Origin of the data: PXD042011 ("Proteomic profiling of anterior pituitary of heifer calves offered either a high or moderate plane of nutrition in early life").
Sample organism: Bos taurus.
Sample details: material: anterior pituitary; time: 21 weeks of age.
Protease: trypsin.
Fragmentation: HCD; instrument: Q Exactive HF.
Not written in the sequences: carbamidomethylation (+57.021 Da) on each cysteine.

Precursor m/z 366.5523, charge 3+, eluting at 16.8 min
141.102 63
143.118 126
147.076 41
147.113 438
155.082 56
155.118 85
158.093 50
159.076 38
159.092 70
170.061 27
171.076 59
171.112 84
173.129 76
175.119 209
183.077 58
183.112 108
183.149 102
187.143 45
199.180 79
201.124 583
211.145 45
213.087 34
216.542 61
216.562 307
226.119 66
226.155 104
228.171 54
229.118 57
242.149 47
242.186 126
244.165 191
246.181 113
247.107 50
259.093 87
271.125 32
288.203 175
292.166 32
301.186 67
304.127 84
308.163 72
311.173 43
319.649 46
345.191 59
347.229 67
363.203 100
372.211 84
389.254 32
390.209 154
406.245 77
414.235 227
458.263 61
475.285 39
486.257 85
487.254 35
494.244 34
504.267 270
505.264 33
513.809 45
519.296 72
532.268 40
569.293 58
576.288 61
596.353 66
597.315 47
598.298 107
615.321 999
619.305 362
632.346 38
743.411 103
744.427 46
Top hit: AGLLKPQTGGR (confident, 99%)
PTMs: none | Chemical formula: C47H84N16O14 | Calculated mass: 1096.6353 Da | Error: -0.2 ppm | Matched intensity: 26% | From protein: Vacuolar protein sorting-associated protein 33A (VPS33A, A0A3Q1MEL9) | Position in protein: 450-460 | Taxon: Bos taurus | Precursor neutral mass: 1096.635 Da
Ion assignments: 175.12 y1; 390.21 y4; 615.32 y6; 308.16 y6^2; 743.41 y7; 372.21 y7^2; 513.81 y10^2; 242.15 b3; 158.09 y1-17; 597.32 y6-18; 598.30 y6-17; 363.20 y7-18^2